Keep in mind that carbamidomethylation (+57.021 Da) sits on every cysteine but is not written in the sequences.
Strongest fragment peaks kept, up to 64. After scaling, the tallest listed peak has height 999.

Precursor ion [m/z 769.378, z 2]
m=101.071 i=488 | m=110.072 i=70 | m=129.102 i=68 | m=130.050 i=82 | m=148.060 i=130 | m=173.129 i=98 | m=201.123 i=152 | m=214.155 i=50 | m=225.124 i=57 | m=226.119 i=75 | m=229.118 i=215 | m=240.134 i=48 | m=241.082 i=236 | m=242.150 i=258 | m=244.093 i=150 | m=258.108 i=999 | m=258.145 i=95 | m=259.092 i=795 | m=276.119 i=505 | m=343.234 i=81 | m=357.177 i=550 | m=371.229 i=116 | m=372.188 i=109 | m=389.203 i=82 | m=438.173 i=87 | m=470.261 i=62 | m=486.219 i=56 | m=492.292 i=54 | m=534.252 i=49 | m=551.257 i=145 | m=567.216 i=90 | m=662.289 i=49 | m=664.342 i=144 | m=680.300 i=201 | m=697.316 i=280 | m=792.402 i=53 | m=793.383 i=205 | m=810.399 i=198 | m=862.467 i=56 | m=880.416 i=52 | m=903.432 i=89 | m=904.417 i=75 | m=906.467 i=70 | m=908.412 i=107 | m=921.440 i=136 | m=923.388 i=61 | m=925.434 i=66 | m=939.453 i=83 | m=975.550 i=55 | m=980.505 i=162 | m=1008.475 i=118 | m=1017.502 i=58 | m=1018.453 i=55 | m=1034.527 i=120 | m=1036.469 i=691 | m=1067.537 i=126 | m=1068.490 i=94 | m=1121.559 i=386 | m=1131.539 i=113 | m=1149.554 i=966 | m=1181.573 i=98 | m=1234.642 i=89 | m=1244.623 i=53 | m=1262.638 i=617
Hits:
* IDQLEGDHQLIQE 0.98
Modified residues: none | Chemical formula: C65H104N18O25 | Bonds covered: 9 of 12 | Peptide ends: one end was not made by the enzyme | Order not shown by the fragments: I1-D2, G6-H8
Marked peaks:
- 101.071: imm. Q
- 110.072: imm. H
- 130.050: y1-H2O
- 148.060: y1
- 201.123: a2
- 214.155: int. QL-CO
- 229.118: b2
- 242.150: int. QL
- 244.093: int. DQ
- 258.108: y2-H2O
- 259.092: y2-NH3
- 276.119: y2
- 357.177: b3
- 389.203: y3
- 438.173: int. GDHQ
- 470.261: b4
- 486.219: int. DQLE
- 492.292: int. HQLI
- 880.416: a8
- 908.412: b8
- 921.440: y8-H2O
- 939.453: y8
- 1008.475: a9
- 1018.453: b9-H2O
- 1036.469: b9
- 1068.490: y9
- 1121.559: a10
- 1131.539: b10-H2O
- 1149.554: b10
- 1181.573: y10
- 1234.642: a11
- 1244.623: b11-H2O
- 1262.638: b11

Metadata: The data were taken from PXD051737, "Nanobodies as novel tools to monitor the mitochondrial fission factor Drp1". organism=Homo sapiens. The enzyme used for digestion was trypsin. Instrument used: Q Exactive HF. These are deconvoluted peaks, so an ion of higher charge, the precursor included, can appear at its 1+ m/z.